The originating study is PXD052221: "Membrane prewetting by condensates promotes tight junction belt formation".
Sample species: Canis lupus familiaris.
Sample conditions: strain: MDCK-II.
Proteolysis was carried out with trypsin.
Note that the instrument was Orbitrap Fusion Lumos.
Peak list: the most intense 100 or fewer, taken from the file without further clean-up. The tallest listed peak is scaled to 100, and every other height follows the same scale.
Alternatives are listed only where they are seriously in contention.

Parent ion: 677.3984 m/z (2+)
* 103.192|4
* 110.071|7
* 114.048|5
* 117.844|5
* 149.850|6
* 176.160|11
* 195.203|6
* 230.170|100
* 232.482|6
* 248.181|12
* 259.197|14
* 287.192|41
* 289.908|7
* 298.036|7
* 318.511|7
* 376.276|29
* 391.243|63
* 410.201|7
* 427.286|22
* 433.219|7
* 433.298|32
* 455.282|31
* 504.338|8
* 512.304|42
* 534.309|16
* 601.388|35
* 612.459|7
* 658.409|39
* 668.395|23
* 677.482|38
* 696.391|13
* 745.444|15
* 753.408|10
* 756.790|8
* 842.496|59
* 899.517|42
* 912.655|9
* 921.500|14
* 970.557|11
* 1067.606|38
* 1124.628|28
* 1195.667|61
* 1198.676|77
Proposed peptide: [TMT6plex]-GPAGPSGPAGK[TMT6plex] 99%
Modifications: a TMT 6/10/11-plex tag on the N-terminus and a TMT 6/10/11-plex tag on K11; Molecular formula: C54[13C]8H102N14[15N]2O17; Monoisotopic mass: 1352.7818 Da; Backbone bonds with an ion: 10 of 10; Protein match: Collagen alpha-2(I) chain (COL1A2, O46392); Position in protein: 1054-1064; Order not fixed by the main ion series: none
Annotation: {"376.28": "y1", "433.30": "y2", "504.34": "y3", "601.39": "y4", "658.41": "y5", "745.44": "y6", "842.50": "y7", "899.52": "y8", "970.56": "y9", "1067.61": "y10", "534.31": "y10²⁺", "287.19": "b1", "455.28": "b3", "512.30": "b4", "696.39": "b6", "753.41": "b7", "921.50": "b9", "259.20": "a1", "427.29": "a3", "668.40": "p-H2O²⁺", "410.20": "int. PAGPS", "230.17": "tag ion"}